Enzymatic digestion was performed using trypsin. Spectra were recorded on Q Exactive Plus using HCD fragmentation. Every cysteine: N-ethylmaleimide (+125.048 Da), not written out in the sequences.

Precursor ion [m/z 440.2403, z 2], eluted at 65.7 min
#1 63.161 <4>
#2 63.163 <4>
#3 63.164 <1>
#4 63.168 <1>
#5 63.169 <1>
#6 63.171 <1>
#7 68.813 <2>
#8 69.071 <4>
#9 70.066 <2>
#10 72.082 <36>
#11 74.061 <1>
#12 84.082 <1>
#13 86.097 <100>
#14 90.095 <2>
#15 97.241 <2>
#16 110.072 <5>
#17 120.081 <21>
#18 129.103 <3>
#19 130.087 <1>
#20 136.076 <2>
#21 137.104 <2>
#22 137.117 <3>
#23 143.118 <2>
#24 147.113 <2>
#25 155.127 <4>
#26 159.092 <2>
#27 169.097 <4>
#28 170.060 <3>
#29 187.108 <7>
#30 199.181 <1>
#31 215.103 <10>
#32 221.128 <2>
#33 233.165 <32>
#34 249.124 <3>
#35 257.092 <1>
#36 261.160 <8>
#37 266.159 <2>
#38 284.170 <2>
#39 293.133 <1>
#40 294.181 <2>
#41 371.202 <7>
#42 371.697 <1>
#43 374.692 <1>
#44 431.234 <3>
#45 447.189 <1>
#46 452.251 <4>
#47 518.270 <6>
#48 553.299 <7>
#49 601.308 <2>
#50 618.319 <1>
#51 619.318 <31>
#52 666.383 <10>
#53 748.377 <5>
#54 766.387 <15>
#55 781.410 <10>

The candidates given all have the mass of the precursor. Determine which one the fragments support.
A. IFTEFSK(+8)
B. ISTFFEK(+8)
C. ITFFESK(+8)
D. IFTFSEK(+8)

Option D, IFTFSEK(+8). b and y ions with a match: 5 for A, 4 for B, 4 for C and 7 for D.

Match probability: 99%
Labelled peaks: imm T = 74.061; imm L/I = 86.097; imm F = 120.081; y1-H2O = 137.117; y1 = 155.127; internal-FT-CO = 221.128; a2 = 233.165; internal-FT = 249.124; b2 = 261.160; y2-H2O = 266.159; y2 = 284.170; y3 = 371.202; y6-H2O++ = 374.692; p-H2O++ = 431.234; y4 = 518.270; y5-H2O = 601.308; y5 = 619.318; y6-H2O = 748.377; y6 = 766.387